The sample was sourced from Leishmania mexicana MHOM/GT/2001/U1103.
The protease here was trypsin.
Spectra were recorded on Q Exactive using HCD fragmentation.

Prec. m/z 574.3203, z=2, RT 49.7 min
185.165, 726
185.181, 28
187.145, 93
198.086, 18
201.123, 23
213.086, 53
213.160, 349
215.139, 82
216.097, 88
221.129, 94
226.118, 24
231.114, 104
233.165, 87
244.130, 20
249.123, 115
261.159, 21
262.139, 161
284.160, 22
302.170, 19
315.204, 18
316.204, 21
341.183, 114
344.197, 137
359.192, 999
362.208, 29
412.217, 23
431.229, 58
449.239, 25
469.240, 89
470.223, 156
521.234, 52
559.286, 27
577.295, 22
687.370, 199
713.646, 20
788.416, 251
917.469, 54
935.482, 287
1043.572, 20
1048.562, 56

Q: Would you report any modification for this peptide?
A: None to report.

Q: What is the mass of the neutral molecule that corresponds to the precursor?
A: Using (m/z − 1.00728) × 2, the mass is 1146.626 Da.

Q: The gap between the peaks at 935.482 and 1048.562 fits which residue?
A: The two peaks differ by 113.080; this matches leucine or isoleucine (L/I), residue mass 113.084.

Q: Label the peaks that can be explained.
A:
185.165: a2
187.145: internal TL-28
198.086: internal SQ-18
201.123: internal LS
213.086: internal PD
213.160: b2
215.139: internal TL
216.097: internal SQ
221.129: internal FT-28
226.118: internal QP
231.114: internal FT-18
233.165: internal LF-28
244.130: y2-18
249.123: internal FT
261.159: internal LF
262.139: y2
284.160: internal TLS-18
302.170: internal TLS
341.183: y3-18
344.197: internal LFT-18
359.192: y3
362.208: internal LFT
449.239: internal FTLS
469.240: y4-18
470.223: y4-17
687.370: y6
788.416: y7
917.469: y8-18
935.482: y8
1048.562: y9

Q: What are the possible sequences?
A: VLFTLSQPDK
Estimated confidence: 99%

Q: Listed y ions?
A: y2, y3, y6, y7, y8 and y9.

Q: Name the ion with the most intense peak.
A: The signal at m/z 359.192 corresponds to y3, namely the last 3 residues (PDK), charge 1+.

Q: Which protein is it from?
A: Calpain catalytic domain-containing protein (LmxM_30_0440_1, E8NHG6), residues 568 to 577 (other genes whose proteins hold it: 1).

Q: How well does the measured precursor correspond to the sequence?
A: Since the calculated m/z is 574.3215, the error works out to -2.1 ppm.